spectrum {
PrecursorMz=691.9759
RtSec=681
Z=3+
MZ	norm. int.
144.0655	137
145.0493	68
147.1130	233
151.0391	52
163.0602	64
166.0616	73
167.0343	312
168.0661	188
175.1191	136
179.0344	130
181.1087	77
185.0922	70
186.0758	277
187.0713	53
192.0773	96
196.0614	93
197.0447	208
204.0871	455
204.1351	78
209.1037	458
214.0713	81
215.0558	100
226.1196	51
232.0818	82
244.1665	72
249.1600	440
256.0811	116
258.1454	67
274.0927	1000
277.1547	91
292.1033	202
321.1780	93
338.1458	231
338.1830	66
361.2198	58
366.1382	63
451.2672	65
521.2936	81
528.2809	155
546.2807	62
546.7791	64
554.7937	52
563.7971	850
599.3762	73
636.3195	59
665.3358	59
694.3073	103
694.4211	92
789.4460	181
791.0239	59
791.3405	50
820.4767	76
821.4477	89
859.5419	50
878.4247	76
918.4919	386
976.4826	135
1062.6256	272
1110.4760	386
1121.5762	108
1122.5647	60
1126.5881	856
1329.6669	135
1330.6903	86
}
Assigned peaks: 175.1191 y1 +R; 361.2198 y3 +SV; 789.4460 y7; 918.4919 y8 +E; 528.2809 y9²⁺ +H; 209.1037 b2 +AH; 338.1458 b3 +E; 181.1087 a2; 144.0655 HexNAc fragment oxonium; 168.0661 HexNAc-2H2O oxonium; 186.0758 HexNAc-H2O oxonium; 204.0871 HexNAc oxonium; 274.0927 NeuAc-H2O oxonium; 292.1033 NeuAc oxonium; 366.1382 HexHexNAc oxonium; 563.7971 Y0²⁺; 665.3358 Y1²⁺; 1126.5881 Y0; 1329.6669 Y1
Candidate: AHEVSEISVR and O-linked sugar of composition HexNAc1Hex1NeuAc2 (+947.323 Da), position not fixed by the fragments
ID confidence: 90%

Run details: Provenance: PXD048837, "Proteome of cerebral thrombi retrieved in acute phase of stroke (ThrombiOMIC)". Sample species: Homo sapiens. Sample conditions: material: cerebral thrombus; clinical group: acute ischemic stroke with large vessel occlusion; treatment: mechanical thrombectomy; extract: gel portion 130-40 kDa, in-gel tryptic digest. Digestion enzyme: trypsin. Fragmentation by HCD; spectra measured on Q Exactive.